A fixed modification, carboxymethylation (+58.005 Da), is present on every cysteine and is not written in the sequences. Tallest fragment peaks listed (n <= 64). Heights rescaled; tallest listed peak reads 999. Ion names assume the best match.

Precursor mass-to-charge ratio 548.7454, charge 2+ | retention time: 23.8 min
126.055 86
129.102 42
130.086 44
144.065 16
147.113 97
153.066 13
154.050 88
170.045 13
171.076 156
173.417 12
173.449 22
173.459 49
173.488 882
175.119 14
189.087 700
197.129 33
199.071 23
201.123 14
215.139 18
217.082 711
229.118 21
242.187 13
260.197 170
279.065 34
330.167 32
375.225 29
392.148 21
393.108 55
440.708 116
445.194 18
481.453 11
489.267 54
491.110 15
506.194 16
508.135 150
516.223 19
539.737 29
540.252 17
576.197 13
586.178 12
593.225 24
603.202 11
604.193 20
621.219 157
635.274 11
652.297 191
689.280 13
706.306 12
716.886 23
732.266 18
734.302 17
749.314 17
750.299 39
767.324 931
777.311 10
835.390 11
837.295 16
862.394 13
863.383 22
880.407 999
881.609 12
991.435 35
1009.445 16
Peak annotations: 147.113 y1; 260.197 y2; 375.225 y3; 489.267 y4; 652.297 y5; 767.324 y6; 880.407 y7; 440.708 y7^2; 1009.445 y8; 217.082 b2; 330.167 b3; 445.194 b4; 837.295 b7; 129.102 y1-H2O; 130.086 y1-NH3; 242.187 y2-H2O; 635.274 y5-NH3; 749.314 y6-H2O; 750.299 y6-NH3; 862.394 y7-H2O; 863.383 y7-NH3; 991.435 y8-H2O; 199.071 b2-H2O; 189.087 a2; 539.737 prec-H2O^2; 201.123 internal-ID-CO; 229.118 internal-ID; 279.065 internal-DM[Dioxidation]; 392.148 internal-IDM[Dioxidation]; 393.108 internal-DM[Dioxidation]N; 506.194 internal-IDM[Dioxidation]N; 508.135 internal-DM[Dioxidation]ND
Hits:
1. SEIDM[Dioxidation]NDIK - 90%
PTMs: dioxidation on M5; Formula: C43H73N11O20S; Error: +0.8 ppm; Share of listed intensity explained: 72%; Bond coverage: 8 of 8; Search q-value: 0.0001; Measured neutral mass: 1095.476 Da; Residues whose order the peaks leave open: none

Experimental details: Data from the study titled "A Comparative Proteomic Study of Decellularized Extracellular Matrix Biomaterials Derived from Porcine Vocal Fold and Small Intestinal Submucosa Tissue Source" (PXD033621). Organism(s): Sus scrofa. Experimental condition: material: small intestinal submucosa; treatment: decellularized (commercial). Protease for the digest: trypsin. Instrument of acquisition: Orbitrap Fusion.